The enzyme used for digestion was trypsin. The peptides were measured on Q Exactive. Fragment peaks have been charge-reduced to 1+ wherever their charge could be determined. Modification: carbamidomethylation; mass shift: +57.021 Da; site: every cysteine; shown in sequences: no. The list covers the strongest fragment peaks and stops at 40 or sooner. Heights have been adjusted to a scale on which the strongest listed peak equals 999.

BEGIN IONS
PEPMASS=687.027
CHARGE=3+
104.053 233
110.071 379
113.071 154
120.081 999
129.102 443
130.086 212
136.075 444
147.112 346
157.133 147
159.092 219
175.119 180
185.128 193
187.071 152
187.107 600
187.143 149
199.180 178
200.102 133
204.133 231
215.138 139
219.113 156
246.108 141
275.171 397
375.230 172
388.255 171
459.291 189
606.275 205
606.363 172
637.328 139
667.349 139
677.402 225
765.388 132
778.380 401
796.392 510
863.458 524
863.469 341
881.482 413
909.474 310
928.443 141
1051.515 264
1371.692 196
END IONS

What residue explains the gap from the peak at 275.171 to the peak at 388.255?
Difference 113.084, in line with leucine or isoleucine (L/I) (residue mass 113.084).

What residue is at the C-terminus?
K, that is, lysine.

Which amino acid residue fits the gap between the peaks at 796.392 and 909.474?
The residue matching the gap of 113.082 is leucine or isoleucine (L/I), residue mass 113.084.

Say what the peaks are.
imm(M) 104.05; imm(H) 110.07; imm(F) 120.08; y1-H2O+ 129.10; y1-NH3+ 130.09; y1+ 147.11; int LA-CO 157.13; int LA 185.13; int GE 187.07; y2-NH3+ 187.11; int TL-CO 187.14; y2+ 204.13; int TL 215.14; int AF 219.11; b3+ 246.11; y3+ 275.17; y4+ 388.26; y5+ 459.29; y6+ 606.36; y7+ 677.40; b8-H2O+ 778.38; b8+ 796.39; y9+ 863.46; a9+ 881.48; b9+ 909.47; y11+ 1051.52

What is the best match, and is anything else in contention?
SGTLATHQIVGMGEAFAIAGK
Conf.: high

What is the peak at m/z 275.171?
The peak at m/z 275.171 is the ion y3+, which here means the last 3 residues (AGK), charge 1+.

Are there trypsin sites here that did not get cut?
Missed sites: 0.

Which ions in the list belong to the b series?
b3, b8 and b9.

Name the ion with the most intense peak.
The identity of the m/z 120.081 peak is imm(F): the immonium ion of phenylalanine.